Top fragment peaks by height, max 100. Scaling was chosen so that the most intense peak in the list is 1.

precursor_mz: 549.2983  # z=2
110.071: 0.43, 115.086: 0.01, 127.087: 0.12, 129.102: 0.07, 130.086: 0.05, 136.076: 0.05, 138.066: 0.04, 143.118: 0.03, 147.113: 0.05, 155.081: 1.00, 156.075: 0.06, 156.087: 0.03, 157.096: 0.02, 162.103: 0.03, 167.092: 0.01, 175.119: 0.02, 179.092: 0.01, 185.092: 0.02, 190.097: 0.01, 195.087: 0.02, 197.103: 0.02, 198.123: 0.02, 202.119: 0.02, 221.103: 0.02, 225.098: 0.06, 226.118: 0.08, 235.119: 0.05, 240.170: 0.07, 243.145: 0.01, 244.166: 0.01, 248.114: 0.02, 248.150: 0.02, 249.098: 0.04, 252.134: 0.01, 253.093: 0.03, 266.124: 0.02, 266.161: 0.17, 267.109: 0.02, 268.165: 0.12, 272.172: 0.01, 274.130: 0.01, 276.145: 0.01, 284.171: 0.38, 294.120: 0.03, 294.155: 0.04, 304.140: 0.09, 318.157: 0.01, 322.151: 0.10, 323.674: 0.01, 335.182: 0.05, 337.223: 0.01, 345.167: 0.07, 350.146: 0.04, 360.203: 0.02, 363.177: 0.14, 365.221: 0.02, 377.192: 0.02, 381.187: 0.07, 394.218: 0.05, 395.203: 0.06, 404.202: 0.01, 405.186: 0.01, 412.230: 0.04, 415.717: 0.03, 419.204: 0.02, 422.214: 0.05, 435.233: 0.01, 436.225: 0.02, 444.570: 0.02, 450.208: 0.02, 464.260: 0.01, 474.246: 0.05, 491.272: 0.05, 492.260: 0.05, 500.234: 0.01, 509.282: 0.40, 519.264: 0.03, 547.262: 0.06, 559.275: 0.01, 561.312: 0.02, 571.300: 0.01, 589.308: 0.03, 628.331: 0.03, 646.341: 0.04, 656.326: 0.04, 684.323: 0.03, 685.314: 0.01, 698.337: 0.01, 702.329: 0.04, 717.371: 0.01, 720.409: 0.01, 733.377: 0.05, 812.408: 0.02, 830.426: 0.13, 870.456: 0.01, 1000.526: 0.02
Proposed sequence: PGLPSHPQHK [99%]
Elemental formula: C49H76N16O13
Error: +3.9 ppm
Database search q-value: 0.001
Protein's organism: Clonorchis sinensis
Precursor neutral mass: 1096.582 Da
Fragment annotation: 155.081 is b2, 110.071 is H immonium, 509.282 is y4, 284.171 is y2, 266.161 is y2-H2O, 363.177 is int(HPQ), 830.426 is y7, 268.165 is b3, 127.087 is a2, 322.151 is int(PSH), 304.140 is int(PSH-H2O), 226.118 is int(PQ), 240.170 is a3, 129.102 is y1-H2O, 547.262 is int(PSHPQ), 395.203 is y3-NH3, 225.098 is int(SH), 491.272 is y4-H2O, 147.113 is y1, 492.260 is y4-NH3, 394.218 is y3-H2O, 235.119 is int(HP), 733.377 is y6, 130.086 is y1-NH3, 412.230 is y3, 646.341 is y5, 684.323 is int(PSHPQH), 589.308 is b6, 415.717 is y7(2+), 1000.526 is y9, 561.312 is a6, 266.124 is int(QH), 198.123 is int(PQ-CO), 157.096 is int(PS-CO), 197.103 is int(SH-CO), 812.408 is y7-H2O, 450.208 is int(SHPQ), 185.092 is int(PS), 419.204 is int(PSHP), 365.221 is b4, 323.674 is y5(2+), 337.223 is a4, 571.300 is b6-H2O, 500.234 is int(HPQH), 435.233 is int(LPSH)

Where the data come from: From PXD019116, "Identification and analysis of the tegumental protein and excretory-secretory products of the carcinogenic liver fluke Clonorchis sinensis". Organisms in this study: Rattus norvegicus and Clonorchis sinensis. Experimental condition: time: adult stage. Protease for the digest: trypsin. Mass spectrometer: LTQ Orbitrap Elite.